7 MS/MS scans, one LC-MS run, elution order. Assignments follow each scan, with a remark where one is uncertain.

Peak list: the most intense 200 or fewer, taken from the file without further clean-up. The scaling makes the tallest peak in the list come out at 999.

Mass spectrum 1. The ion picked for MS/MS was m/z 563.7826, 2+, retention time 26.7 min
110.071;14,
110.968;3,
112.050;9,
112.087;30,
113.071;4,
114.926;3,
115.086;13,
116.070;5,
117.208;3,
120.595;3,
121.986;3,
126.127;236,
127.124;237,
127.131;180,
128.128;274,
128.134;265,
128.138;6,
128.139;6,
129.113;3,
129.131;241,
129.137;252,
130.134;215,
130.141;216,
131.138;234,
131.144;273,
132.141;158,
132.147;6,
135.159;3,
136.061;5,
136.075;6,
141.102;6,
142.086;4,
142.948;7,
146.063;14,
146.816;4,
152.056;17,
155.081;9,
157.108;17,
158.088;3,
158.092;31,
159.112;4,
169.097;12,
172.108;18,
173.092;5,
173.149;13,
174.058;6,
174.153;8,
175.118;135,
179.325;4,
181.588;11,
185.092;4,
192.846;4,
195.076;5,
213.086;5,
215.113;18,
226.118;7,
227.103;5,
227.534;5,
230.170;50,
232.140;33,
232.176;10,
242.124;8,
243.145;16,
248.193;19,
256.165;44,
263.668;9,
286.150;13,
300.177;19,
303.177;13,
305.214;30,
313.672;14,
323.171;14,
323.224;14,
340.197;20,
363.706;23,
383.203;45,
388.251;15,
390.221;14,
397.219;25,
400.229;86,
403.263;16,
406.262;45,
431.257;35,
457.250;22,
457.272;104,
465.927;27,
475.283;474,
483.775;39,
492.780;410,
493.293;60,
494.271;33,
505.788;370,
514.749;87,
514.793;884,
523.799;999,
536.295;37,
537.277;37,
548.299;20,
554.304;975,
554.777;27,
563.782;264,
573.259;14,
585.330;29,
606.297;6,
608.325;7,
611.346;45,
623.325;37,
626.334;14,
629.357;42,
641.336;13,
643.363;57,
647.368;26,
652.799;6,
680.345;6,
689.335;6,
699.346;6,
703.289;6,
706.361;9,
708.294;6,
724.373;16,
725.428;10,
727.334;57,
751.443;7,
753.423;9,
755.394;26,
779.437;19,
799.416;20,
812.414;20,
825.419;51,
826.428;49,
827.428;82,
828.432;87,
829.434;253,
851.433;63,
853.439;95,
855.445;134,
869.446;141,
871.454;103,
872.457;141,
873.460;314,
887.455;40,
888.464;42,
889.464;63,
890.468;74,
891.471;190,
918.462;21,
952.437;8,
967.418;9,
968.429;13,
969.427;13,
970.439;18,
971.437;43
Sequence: (tmtpro)-TS(ph)PGPAGR (very high)
Calculated monoisotopic mass: 1125.5504 Da
Cleavages seen: 7 of 7
Marked peaks: 112.087 imm R-NH3 | 126.127 tag reporter | 127.124 tag reporter | 127.131 tag reporter | 128.128 tag reporter | 128.134 tag reporter | 128.138 tag reporter | 128.139 tag reporter | 129.113 imm R | 129.131 tag reporter | 129.137 tag reporter | 130.134 tag reporter | 130.141 tag reporter | 131.138 tag reporter | 131.144 tag reporter | 132.141 tag reporter | 132.147 tag reporter | 135.159 tag reporter | 157.108 y1-H2O | 158.092 y1-NH3 | 175.118 y1 | 215.113 y2-NH3 | 226.118 int(GPA) | 232.140 y2 | 286.150 y3-NH3 | 303.177 y3 | 305.214 intact tag | 323.171 int(PGPA) | 383.203 y4-NH3 | 400.229 y4 | 406.262 b1 | 457.250 y5 | 475.283 b2-H3PO4 | 514.793 precursor-H3PO4^2 | 537.277 y6-NH3 | 554.304 y6 | 554.777 precursor-H2O^2 | 563.782 precursor^2 | 573.259 b2 | 623.325 y7-H3PO4 | 629.357 b4-H3PO4 | 703.289 y7-H2O | 727.334 b4 | 952.437 b7

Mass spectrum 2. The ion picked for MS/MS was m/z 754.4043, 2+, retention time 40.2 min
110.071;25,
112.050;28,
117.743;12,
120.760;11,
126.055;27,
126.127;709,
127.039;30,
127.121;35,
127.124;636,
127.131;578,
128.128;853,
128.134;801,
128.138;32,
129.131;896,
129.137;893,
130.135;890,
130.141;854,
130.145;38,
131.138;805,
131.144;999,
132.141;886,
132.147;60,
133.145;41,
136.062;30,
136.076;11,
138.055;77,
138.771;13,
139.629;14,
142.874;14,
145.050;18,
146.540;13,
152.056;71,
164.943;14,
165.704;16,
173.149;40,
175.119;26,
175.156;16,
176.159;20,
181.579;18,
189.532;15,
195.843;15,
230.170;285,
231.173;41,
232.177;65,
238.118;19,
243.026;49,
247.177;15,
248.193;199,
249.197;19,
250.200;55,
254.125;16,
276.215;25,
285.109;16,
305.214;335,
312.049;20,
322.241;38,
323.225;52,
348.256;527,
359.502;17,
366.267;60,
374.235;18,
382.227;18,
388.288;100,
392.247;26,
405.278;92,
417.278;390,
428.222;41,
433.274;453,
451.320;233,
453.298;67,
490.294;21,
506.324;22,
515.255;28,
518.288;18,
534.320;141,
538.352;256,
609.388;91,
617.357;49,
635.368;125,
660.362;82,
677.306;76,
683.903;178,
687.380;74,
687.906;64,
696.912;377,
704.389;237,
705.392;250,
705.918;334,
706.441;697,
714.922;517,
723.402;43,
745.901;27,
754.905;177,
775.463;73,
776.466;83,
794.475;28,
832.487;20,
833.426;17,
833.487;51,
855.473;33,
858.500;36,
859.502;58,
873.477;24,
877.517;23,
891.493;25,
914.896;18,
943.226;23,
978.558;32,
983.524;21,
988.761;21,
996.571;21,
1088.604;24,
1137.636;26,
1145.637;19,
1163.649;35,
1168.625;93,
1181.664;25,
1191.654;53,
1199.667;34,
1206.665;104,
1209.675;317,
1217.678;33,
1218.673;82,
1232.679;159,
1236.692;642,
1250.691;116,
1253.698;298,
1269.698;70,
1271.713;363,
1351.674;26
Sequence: (tmtpro)-QTTS(ph)PASK(tmtpro) (very high)
Calculated monoisotopic mass: 1506.7940 Da
Cleavages seen: 7 of 7
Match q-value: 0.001
Marked peaks: 126.127 tag reporter | 127.121 tag reporter | 127.124 tag reporter | 127.131 tag reporter | 128.128 tag reporter | 128.134 tag reporter | 128.138 tag reporter | 129.131 tag reporter | 129.137 tag reporter | 130.135 tag reporter | 130.141 tag reporter | 130.145 tag reporter | 131.138 tag reporter | 131.144 tag reporter | 132.141 tag reporter | 132.147 tag reporter | 133.145 tag reporter | 305.214 intact tag | 405.278 a1 | 428.222 y5-H2O^2 | 433.274 b1 | 451.320 y1 | 506.324 a2 | 534.320 b2 | 538.352 y2 | 609.388 y3 | 617.357 b3-H2O | 635.368 b3 | 704.389 b4-H3PO4 | 706.441 y4 | 775.463 y5-H3PO4

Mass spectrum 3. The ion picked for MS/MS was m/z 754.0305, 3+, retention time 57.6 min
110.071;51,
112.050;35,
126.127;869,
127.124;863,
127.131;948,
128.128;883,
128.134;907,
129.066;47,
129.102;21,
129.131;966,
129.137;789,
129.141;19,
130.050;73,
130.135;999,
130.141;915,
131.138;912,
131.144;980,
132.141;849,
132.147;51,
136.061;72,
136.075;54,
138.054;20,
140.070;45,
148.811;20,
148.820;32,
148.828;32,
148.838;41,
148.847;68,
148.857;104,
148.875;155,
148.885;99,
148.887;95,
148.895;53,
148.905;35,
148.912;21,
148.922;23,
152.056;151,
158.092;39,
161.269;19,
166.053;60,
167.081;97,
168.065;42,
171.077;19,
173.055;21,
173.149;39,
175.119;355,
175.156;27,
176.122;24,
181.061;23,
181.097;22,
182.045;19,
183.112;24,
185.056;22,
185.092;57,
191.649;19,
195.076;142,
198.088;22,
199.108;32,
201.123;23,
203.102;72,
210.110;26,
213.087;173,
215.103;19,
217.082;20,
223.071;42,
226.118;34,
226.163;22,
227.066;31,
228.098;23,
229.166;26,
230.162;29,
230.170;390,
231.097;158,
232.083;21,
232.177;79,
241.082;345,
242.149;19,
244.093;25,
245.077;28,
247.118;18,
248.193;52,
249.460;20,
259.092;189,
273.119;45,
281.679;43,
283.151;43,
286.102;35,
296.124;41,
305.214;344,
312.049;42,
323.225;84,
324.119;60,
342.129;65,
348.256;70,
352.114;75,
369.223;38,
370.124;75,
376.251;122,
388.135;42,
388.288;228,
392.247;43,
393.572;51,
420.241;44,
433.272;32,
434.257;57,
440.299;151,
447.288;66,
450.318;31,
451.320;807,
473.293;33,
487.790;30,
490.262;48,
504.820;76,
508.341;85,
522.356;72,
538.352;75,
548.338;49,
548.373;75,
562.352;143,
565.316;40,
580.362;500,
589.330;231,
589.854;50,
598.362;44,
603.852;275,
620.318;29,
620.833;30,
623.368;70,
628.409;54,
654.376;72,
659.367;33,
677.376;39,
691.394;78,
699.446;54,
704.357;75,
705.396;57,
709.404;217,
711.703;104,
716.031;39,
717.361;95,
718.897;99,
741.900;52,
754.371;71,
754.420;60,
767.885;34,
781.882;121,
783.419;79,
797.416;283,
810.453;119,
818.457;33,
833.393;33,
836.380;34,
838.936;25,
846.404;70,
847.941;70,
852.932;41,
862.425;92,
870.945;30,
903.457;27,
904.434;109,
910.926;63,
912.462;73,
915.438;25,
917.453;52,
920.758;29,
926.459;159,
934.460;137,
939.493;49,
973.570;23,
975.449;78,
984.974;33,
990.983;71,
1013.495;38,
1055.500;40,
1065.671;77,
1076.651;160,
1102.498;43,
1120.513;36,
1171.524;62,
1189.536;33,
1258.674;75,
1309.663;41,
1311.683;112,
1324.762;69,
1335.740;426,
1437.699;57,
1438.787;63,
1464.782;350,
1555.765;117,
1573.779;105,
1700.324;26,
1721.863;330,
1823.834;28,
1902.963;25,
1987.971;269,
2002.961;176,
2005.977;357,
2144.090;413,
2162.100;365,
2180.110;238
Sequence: (tmtpro)-RLAAQES(ph)SEAEDVTVDR (low); else (tmtpro)-RLAAQESS(ph)EAEDVTVDR (low)
Marked peaks under the best match: 126.127 tag reporter | 127.124 tag reporter | 127.131 tag reporter | 128.128 tag reporter | 128.134 tag reporter | 129.131 tag reporter | 129.137 tag reporter | 129.141 tag reporter | 130.135 tag reporter | 130.141 tag reporter | 131.138 tag reporter | 131.144 tag reporter | 132.141 tag reporter | 132.147 tag reporter | 158.092 y1-NH3 | 175.119 y1 | 176.122 y1 13C | 273.119 y2-NH3 | 305.214 intact tag | 323.225 b3^2 | 490.262 y4 | 565.316 b8-H3PO4^2 | 589.330 y5 | 628.409 b3-NH3 | 699.446 b4-NH3 | 704.357 y6 | 833.393 y7 | 836.380 b12^2 | 904.434 y8 | 973.570 b6 | 1102.498 y10-H2O | 1120.513 y10 | 1189.536 y11-H3PO4 | 1258.674 b9-H3PO4 | 1573.779 b12-H3PO4

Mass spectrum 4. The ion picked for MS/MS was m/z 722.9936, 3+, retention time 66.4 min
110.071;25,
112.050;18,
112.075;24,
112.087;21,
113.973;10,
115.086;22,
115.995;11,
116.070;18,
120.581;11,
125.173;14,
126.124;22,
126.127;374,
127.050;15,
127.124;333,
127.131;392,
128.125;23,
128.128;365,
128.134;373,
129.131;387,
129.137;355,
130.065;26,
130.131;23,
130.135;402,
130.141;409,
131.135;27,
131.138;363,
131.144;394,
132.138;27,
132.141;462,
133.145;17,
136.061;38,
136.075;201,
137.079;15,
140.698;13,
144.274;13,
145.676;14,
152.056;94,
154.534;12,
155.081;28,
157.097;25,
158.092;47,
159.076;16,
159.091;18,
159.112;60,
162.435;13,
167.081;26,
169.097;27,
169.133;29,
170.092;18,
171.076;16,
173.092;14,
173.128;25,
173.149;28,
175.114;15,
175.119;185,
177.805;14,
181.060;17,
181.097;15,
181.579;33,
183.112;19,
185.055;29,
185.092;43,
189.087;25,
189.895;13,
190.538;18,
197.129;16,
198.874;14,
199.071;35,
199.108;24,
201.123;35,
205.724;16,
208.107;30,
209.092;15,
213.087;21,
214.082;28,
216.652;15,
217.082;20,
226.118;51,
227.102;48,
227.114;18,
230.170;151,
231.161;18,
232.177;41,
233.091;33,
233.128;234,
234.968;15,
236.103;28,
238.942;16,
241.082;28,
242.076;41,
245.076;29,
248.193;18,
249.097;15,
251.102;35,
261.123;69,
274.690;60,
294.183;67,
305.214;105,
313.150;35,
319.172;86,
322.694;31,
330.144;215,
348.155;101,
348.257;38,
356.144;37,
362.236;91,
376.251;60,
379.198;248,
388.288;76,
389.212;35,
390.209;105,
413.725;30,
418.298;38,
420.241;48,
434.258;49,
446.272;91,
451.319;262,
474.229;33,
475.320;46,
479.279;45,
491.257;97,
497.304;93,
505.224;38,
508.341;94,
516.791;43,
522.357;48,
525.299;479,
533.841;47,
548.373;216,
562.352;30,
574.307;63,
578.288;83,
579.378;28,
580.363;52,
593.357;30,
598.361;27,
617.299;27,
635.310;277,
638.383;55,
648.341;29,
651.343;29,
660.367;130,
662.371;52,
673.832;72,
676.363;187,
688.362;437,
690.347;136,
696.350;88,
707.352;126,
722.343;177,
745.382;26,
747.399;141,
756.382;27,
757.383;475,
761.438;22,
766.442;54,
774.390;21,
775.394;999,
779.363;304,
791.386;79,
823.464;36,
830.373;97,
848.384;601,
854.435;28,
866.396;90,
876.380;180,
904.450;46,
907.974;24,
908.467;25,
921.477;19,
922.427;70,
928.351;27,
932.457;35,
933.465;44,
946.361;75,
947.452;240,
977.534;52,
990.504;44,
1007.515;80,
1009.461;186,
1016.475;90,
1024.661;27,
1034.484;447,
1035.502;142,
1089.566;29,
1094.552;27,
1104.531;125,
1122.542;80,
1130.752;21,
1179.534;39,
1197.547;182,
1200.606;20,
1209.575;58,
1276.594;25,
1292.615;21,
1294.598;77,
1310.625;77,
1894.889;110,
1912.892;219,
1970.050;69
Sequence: (tmtpro)-GYYSPYSVS(ph)GSGSTAGSR (high)
Calculated monoisotopic mass: 2165.9591 Da
Cleavages seen: 14 of 17
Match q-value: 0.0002
Marked peaks: 112.087 imm R-NH3 | 126.124 tag reporter | 126.127 tag reporter | 127.124 tag reporter | 127.131 tag reporter | 128.125 tag reporter | 128.128 tag reporter | 128.134 tag reporter | 129.131 tag reporter | 129.137 tag reporter | 130.131 tag reporter | 130.135 tag reporter | 130.141 tag reporter | 131.135 tag reporter | 131.138 tag reporter | 131.144 tag reporter | 132.138 tag reporter | 132.141 tag reporter | 133.145 tag reporter | 136.075 imm Y | 137.079 imm Y 13C | 155.081 int(TA-H2O) | 157.097 int(SP-CO) | 158.092 y1-NH3 | 167.081 int(SP-H2O) | 171.076 int(ST-H2O) | 173.092 int(TA) | 175.119 y1 | 185.092 int(SP) | 189.087 int(ST) | 233.091 int(YS-H2O) | 233.128 int(PY-CO) | 251.102 int(YS) | 261.123 int(PY) | 305.214 intact tag | 319.172 y3 | 330.144 int(YSP-H2O) | 348.155 int(YSP) | 362.236 b1 | 390.209 y4 | 474.229 y5-NH3 | 491.257 y5 | 497.304 a2 | 525.299 b2 | 578.288 y6 | 617.299 y7-H2O | 635.310 y7 | 660.367 a3 | 688.362 b3 | 747.399 a4 | 757.383 b4-H2O | 775.394 b4 | 779.363 y9 | 848.384 y10-H3PO4 | 854.435 b5-H2O | 928.351 y10-H2O | 946.361 y10 | 947.452 y11-H3PO4 | 1007.515 a6 | 1034.484 y12-H3PO4 | 1035.502 b6 | 1094.552 a7 | 1104.531 b7-H2O | 1122.542 b7 | 1197.547 y13-H3PO4 | 1294.598 y14-H3PO4 | 1894.889 b17-H3PO4

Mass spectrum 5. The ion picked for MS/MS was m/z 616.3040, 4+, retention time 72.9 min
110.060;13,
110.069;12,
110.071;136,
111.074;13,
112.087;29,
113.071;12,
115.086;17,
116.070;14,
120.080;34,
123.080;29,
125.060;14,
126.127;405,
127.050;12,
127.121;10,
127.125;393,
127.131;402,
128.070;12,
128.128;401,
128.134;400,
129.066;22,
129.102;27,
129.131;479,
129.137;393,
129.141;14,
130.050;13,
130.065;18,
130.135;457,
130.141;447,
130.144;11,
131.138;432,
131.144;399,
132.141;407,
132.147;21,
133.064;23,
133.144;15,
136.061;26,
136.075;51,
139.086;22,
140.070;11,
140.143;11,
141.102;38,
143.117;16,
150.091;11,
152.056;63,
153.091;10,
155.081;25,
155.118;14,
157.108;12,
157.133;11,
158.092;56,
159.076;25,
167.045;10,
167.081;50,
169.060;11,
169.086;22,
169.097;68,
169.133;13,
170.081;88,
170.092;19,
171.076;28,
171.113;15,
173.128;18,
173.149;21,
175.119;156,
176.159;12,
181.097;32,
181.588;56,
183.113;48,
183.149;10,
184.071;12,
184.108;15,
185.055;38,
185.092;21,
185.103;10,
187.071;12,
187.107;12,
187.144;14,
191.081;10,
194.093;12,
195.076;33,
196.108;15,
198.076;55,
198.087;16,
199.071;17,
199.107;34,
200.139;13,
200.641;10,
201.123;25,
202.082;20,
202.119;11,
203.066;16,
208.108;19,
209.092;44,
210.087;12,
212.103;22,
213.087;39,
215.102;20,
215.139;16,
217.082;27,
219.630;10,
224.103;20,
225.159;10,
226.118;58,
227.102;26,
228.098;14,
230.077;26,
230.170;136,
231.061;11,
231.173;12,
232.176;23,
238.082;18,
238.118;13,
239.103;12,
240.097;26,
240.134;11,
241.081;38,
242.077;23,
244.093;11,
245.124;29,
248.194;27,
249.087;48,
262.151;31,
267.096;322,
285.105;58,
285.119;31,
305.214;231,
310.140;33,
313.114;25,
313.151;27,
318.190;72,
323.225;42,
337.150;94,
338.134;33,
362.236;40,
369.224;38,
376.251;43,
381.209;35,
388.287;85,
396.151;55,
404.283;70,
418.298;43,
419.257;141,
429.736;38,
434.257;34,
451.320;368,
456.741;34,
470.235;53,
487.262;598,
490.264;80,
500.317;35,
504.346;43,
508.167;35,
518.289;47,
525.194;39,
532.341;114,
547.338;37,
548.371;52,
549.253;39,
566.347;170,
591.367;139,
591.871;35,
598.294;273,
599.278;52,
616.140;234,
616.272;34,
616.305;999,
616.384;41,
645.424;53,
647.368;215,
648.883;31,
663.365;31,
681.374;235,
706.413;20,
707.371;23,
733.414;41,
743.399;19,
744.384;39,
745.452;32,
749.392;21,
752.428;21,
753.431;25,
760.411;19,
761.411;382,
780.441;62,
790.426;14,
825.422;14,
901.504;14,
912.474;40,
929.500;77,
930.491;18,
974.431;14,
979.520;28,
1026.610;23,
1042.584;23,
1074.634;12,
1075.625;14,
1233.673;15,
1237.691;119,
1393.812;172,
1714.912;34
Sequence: (tmtpro)-GGIDNPAITS(ph)DQEVDDK(tmtpro) (low); else (tmtpro)-GGIDNPAIT(ph)SDQEVDDK(tmtpro) (low)
Marked peaks under the best match: 126.127 tag reporter | 127.121 tag reporter | 127.125 tag reporter | 127.131 tag reporter | 128.128 tag reporter | 128.134 tag reporter | 129.131 tag reporter | 129.137 tag reporter | 129.141 tag reporter | 130.135 tag reporter | 130.141 tag reporter | 130.144 tag reporter | 131.138 tag reporter | 131.144 tag reporter | 132.141 tag reporter | 132.147 tag reporter | 133.144 tag reporter | 305.214 intact tag | 362.236 b1 | 419.257 b2 | 451.320 y1 | 504.346 a3 | 532.341 b3 | 566.347 y2 | 616.305 precursor^4 | 647.368 b4 | 663.365 y3-H2O | 681.374 y3 | 733.414 a5 | 743.399 b5-H2O | 744.384 b5-NH3 | 761.411 b5 | 780.441 y4 | 901.504 a7 | 912.474 b7-NH3 | 929.500 b7 | 1042.584 b8

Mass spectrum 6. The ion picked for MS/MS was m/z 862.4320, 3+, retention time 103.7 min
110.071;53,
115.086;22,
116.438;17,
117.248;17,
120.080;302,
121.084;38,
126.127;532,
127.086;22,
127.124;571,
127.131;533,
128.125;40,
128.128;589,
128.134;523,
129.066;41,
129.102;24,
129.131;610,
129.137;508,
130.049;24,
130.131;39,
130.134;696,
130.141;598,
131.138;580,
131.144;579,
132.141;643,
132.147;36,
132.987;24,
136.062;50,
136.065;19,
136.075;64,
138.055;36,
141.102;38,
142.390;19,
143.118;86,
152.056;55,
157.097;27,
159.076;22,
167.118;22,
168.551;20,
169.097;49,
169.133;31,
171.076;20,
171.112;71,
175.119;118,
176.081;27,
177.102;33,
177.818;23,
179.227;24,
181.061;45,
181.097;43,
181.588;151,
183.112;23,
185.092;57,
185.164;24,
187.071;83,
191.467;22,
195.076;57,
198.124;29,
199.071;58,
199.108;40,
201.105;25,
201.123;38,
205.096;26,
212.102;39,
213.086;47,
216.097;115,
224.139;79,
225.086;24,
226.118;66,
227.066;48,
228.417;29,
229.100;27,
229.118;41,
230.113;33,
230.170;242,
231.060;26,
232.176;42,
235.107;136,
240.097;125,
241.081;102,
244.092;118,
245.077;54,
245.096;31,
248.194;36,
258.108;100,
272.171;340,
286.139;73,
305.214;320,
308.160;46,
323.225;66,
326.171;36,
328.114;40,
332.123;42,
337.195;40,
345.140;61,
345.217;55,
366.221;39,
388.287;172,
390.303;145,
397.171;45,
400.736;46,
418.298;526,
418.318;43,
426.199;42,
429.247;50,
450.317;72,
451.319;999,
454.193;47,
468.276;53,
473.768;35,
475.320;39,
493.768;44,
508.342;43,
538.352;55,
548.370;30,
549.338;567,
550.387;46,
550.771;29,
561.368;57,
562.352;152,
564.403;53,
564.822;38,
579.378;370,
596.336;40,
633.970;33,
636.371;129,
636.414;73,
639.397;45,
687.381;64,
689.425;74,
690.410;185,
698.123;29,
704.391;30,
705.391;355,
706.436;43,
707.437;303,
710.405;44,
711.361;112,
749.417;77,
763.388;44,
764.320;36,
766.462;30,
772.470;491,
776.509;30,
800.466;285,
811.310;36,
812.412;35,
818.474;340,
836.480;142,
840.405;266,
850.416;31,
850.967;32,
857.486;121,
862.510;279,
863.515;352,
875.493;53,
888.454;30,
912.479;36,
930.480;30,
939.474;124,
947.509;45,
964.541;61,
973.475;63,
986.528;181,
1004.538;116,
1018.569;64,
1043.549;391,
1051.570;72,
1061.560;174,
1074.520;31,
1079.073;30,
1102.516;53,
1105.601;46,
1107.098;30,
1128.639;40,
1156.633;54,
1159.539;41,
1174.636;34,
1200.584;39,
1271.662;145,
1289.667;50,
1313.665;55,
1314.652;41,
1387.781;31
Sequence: (tmtpro)-IMSS(ph)IGEGIDFSQEQQK(tmtpro) (very high)
Calculated monoisotopic mass: 2584.2741 Da
Cleavages seen: 13 of 16
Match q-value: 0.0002
Marked peaks: 120.080 imm F | 121.084 imm F 13C | 126.127 tag reporter | 127.124 tag reporter | 127.131 tag reporter | 128.125 tag reporter | 128.128 tag reporter | 128.134 tag reporter | 129.131 tag reporter | 129.137 tag reporter | 130.131 tag reporter | 130.134 tag reporter | 130.141 tag reporter | 131.138 tag reporter | 131.144 tag reporter | 132.141 tag reporter | 132.147 tag reporter | 143.118 int(IG-CO) | 159.076 int(GE-CO) | 171.112 int(IG) | 187.071 int(GE) | 201.123 int(ID-CO) | 216.097 int(SQ) | 229.118 int(ID) | 230.113 int(QE-CO) | 235.107 int(FS) | 240.097 int(QE-H2O) | 244.092 int(GEG) | 245.096 int(GEG) 13C | 258.108 int(QE) | 286.139 int(GID) | 305.214 intact tag | 345.140 int(SQE) | 390.303 a1 | 418.298 b1 | 451.319 y1 | 473.768 y5-H2O^2 | 549.338 b2 | 561.368 y2-H2O | 562.352 y2-NH3 | 579.378 y2 | 636.371 b3 | 689.425 y3-H2O | 690.410 y3-NH3 | 705.391 b4-H3PO4 | 707.437 y3 | 818.474 b5-H3PO4 | 836.480 y4 | 875.493 b6-H3PO4 | 947.509 y5-NH3 | 964.541 y5 | 973.475 b6 | 1004.538 b7-H3PO4 | 1051.570 y6 | 1061.560 b8-H3PO4 | 1074.520 a7 | 1102.516 b7 | 1159.539 b8 | 1174.636 b9-H3PO4 | 1289.667 b10-H3PO4 | 1313.665 y8

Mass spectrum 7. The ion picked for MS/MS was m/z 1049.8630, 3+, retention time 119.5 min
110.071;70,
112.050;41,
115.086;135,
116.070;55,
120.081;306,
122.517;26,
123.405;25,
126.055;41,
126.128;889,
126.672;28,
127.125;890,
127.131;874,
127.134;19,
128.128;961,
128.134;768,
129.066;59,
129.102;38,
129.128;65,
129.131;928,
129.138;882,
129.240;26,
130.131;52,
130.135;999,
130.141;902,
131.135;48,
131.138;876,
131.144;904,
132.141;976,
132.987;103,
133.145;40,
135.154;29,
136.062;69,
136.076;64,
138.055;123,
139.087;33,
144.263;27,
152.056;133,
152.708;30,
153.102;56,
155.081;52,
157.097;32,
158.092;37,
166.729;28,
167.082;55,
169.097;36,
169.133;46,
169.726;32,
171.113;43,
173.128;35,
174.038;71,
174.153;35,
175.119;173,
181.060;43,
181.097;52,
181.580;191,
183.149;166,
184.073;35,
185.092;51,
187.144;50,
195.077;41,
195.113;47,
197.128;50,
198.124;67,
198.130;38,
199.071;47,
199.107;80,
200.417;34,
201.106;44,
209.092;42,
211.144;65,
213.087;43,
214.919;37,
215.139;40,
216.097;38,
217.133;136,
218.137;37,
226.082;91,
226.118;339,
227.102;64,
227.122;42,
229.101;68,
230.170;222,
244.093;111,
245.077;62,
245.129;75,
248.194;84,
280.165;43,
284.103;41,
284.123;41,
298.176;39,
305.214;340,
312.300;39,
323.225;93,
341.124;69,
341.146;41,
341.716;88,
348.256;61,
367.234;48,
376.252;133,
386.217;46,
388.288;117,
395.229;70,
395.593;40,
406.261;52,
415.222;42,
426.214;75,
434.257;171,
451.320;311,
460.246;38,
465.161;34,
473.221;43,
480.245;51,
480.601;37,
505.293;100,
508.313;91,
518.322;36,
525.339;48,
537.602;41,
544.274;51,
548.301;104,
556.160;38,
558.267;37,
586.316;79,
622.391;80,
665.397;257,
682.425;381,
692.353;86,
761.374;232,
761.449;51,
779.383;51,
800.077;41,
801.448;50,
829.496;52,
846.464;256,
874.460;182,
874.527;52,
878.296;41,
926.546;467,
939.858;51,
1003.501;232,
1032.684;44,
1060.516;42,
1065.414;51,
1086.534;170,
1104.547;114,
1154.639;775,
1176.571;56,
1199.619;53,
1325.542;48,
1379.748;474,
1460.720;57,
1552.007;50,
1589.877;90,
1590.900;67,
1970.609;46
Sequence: (tmtpro)-ENSGS(ph)LETINEPIPQPMPFPPSIIR (moderate); else (tmtpro)-ENSGSLET(ph)INEPIPQPMPFPPSIIR (very low)
Marked peaks under the best match: 120.081 imm F | 126.128 tag reporter | 127.125 tag reporter | 127.131 tag reporter | 127.134 tag reporter | 128.128 tag reporter | 128.134 tag reporter | 129.128 tag reporter | 129.131 tag reporter | 129.138 tag reporter | 130.131 tag reporter | 130.135 tag reporter | 130.141 tag reporter | 131.135 tag reporter | 131.138 tag reporter | 131.144 tag reporter | 132.141 tag reporter | 133.145 tag reporter | 135.154 tag reporter | 158.092 y1-NH3 | 175.119 y1 | 280.165 int(PSI-H2O) | 298.176 int(PSI) | 305.214 intact tag | 341.146 int(NEP) | 341.716 y6^2 | 395.229 int(PPSI) | 406.261 a1 | 434.257 b1 | 473.221 int(PMPF) | 508.313 int(PPSII) | 548.301 b2 | 665.397 y6-NH3 | 682.425 y6 | 692.353 b4 | 761.374 b5-H3PO4 | 829.496 y7 | 874.460 b6-H3PO4 | 926.546 y8 | 1003.501 b7-H3PO4 | 1104.547 b8-H3PO4 | 1154.639 y10 | 1379.748 y12 | 1460.720 b11-H3PO4 | 1589.877 y14

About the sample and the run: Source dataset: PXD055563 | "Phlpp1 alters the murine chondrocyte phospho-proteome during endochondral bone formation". Organism: Mus musculus. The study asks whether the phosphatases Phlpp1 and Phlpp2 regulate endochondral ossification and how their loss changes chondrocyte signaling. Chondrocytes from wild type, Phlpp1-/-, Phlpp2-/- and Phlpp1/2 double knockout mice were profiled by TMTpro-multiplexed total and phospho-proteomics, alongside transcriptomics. Recorded for this sample: material: chondrocytes; extract: phosphopeptide enriched (Fe-NTA); fraction: 09. Enzyme used for proteolysis: trypsin. Instrument of acquisition: Orbitrap Fusion Lumos.